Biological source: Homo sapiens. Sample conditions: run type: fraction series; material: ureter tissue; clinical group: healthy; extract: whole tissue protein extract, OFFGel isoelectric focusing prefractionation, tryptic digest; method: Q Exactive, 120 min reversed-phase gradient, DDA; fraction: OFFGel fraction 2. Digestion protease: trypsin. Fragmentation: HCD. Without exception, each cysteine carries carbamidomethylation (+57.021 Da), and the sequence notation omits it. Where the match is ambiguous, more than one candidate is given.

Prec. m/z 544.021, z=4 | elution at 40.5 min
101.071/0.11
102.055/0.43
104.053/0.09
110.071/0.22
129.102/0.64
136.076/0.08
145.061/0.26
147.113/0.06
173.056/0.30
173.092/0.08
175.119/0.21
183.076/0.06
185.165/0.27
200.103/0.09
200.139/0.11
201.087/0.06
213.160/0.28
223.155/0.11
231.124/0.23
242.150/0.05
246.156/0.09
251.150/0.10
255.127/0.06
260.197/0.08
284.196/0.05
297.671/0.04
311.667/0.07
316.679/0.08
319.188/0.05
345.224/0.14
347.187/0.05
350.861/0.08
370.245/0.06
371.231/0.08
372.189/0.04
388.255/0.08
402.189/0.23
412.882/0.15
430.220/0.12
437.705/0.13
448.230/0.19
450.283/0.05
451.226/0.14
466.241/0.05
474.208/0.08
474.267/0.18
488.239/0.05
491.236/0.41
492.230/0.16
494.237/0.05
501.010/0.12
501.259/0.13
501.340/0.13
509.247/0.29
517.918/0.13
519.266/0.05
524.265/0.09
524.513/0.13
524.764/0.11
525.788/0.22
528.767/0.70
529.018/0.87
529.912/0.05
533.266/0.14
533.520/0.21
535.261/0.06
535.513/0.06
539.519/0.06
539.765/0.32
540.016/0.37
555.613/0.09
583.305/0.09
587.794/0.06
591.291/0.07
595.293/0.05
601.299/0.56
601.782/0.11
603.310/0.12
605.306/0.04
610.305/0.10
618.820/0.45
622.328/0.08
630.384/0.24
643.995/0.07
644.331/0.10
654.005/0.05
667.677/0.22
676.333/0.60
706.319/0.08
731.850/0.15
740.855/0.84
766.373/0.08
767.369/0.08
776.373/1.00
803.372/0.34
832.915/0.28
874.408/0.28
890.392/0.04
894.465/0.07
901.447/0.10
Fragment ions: 175.119: y1, 246.156: y2, 345.224: y3, 474.267: y4, 603.310: y5, 766.373: y6, 894.465: y7, 525.788: y8++, 350.861: y8+++, 583.305: y9++, 618.820: y10++, 412.882: y10+++, 676.333: y11++, 451.226: y11+++, 740.855: y12++, 494.237: y12+++, 776.373: y13++, 517.918: y13+++, 832.915: y14++, 555.613: y14+++, 901.447: y15++, 601.299: y15+++, 643.995: y16+++, 667.677: y17+++, 501.010: y17++++, 173.056: b1, 372.189: b3, 509.247: b4, 255.127: b4++, 622.328: b5, 311.667: b5++, 347.187: b6++, 610.305: y10-NH3++, 731.850: y12-H2O++, 767.369: y13-H2O++, 491.236: b4-H2O, 605.306: b5-NH3, 145.061: a1, 539.519: p-H2O++++, 539.765: p-NH3++++, 173.092: internal AE-CO, 183.076: internal AE-H2O, 200.139: internal AK, 201.087: internal AE, 223.155: internal HI-CO, 251.150: internal HI, 450.283: internal AKHI, 102.055: imm(E), 110.071: imm(H), 136.076: imm(Y), 501.259: y17++++ 13C, 540.016: p-NH3++++ 13C, 644.331: y16+++ 13C
Sequence: (carb)-EAKHIAEDADRKYEEVAR
Estimated confidence: very high
Mods: carbamylation on the N-terminus
Elemental formula: C91H145N29O33
Calculated monoisotopic mass: 2172.0560 Da
Intensity explained: 59%
Organism: Homo sapiens
Neutral mass: 2172.055 Da